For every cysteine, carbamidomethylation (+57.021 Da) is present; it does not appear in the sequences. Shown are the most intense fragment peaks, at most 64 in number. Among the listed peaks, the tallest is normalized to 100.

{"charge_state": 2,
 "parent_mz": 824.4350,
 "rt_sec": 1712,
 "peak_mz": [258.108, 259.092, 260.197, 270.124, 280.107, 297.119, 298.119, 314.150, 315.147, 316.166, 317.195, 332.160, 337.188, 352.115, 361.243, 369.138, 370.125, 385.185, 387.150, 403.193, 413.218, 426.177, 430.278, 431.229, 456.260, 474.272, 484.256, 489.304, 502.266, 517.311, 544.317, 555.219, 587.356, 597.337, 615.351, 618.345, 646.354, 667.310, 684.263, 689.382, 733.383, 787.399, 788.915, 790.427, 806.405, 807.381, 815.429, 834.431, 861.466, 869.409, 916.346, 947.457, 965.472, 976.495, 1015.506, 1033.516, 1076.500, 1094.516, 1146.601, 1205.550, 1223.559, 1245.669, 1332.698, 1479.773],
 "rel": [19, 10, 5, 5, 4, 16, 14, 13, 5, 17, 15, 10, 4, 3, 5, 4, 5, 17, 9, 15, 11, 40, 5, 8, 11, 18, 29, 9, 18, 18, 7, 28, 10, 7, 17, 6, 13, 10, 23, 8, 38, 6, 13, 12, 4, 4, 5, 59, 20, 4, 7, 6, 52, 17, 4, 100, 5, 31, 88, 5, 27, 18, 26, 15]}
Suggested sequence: APFSVLGDATAEQTLK (0.99)
PTMs: none
Formula: C73H118N18O25
Monoisotopic mass: 1646.8516 Da
Error: +2.4 ppm
Explained intensity: 52%
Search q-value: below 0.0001
Species: Myxococcus xanthus
Residues the ladder does not order: L15-K16
Peak annotations:
internal EQ 258.108
y2 260.197
internal PFS-H2O 314.150
b3 316.166
internal PFS 332.160
y3 361.243
b4-H2O 385.185
internal PFSV 431.229
a5 474.272
b5-H2O 484.256
y4 489.304
b5 502.266
internal PFSVL 544.317
a6 587.356
b6-H2O 597.337
b6 615.351
y5 618.345
y6 689.382
b8 787.399
y15(2+) 788.915
y7 790.427
precursor-H2O(2+) 815.429
y8 861.466
y9 976.495
y10-H2O 1015.506
y10 1033.516
y11 1146.601
y12 1245.669
y13 1332.698
y14 1479.773

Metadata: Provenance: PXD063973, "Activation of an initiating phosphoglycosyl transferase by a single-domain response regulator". Organism: Myxococcus xanthus DK 1622. The proteins had been digested by trypsin. For these measurements the instrument was Orbitrap Exploris 480 and fragmentation was done by HCD.